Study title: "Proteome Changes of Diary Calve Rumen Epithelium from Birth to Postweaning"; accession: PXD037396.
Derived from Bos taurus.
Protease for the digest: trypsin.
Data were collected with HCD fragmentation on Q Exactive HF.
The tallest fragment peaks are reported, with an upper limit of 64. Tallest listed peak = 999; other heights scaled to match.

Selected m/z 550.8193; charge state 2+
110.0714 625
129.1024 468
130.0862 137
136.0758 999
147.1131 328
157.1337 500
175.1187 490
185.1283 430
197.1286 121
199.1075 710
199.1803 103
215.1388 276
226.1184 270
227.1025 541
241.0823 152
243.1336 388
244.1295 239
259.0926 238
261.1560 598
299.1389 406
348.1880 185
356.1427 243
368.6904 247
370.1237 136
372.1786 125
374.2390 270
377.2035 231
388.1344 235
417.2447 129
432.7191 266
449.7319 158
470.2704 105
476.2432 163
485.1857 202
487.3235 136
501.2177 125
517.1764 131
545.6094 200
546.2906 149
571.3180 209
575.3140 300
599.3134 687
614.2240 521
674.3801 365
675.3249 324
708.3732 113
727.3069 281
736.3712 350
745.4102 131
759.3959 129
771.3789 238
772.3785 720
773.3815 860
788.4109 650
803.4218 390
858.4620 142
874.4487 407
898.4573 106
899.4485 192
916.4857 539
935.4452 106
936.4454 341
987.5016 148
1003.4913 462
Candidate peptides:
* ALLEVVQSGGK, 99%
Mods: none | Calculated mass: 1099.6237 Da | Precursor error: +0.3 ppm | Intensity explained: 20% | Cleavages seen: 8 of 10 | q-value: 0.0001 | Order not shown by the fragments: A1-L2
Marked peaks:
147.11	y1
261.16	y3
348.19	y4
476.24	y5
575.31	y6
674.38	y7
803.42	y8
185.13	b2
129.10	y1-H2O
130.09	y1-NH3
244.13	y3-NH3
157.13	a2
Probably co-isolated: RAELEHQLEELER, charge 3, m/z 551.29; its peaks: y1 175.12, y3 417.24, b4 470.27, y4 546.29, b5 599.31, b6 736.37, y6 788.41